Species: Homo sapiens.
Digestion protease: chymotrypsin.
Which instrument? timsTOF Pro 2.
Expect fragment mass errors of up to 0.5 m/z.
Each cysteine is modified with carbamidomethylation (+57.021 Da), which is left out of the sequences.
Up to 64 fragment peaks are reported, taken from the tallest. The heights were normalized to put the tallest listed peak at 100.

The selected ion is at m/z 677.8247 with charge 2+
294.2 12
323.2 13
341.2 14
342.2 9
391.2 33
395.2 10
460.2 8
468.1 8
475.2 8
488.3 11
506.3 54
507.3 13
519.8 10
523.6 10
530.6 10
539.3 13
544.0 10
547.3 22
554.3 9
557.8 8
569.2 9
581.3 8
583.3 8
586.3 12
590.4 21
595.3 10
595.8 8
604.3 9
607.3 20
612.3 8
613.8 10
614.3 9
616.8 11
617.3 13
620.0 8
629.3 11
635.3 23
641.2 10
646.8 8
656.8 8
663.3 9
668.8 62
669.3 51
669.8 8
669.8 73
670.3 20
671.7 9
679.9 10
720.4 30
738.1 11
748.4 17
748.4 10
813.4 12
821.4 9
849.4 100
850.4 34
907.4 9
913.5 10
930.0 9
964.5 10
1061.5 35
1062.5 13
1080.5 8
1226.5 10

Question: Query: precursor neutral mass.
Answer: Multiplying (m/z − 1.00728) by 2 gives a neutral mass of 1353.635 Da.

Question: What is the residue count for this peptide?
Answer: 11 residues in total.

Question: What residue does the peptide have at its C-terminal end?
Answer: Phenylalanine, symbol F.

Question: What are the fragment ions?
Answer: 294.2 y2+ +KF | 506.3 y4+ +PD | 635.3 y5+ +E | 748.4 y6+ +L | 964.5 y8+ +SE | 1226.5 y10+ +DF | 613.8 y10++ | 391.2 b3+ +KDF | 607.3 b5+ +SE | 720.4 b6+ +L | 849.4 b7+ +E | 1061.5 b9+ +PD | 595.8 b10++ +K | 488.3 y4-H2O+ | 617.3 y5-H2O+ | 460.2 b4-H2O+ | 821.4 a7+ | 668.8 precursor-H2O++ | 507.3 y4+ isotope | 850.4 b7+ isotope | 1062.5 b9+ isotope

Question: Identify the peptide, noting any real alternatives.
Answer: KDFSELEPDKF
Probability: 99%
Other possibilities: none

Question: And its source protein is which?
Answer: Glycogen phosphorylase, liver form (PYGL, P06737), residues 470 to 480.

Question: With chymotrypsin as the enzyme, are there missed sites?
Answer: Uncut after F3 and L6; total 2.

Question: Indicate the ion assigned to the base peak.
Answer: m/z 849.4 is assigned as b7+, that is, the first 7 residues (KDFSELE), charge 1+.

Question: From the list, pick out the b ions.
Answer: b3, b5, b6, b7, b9 and b10.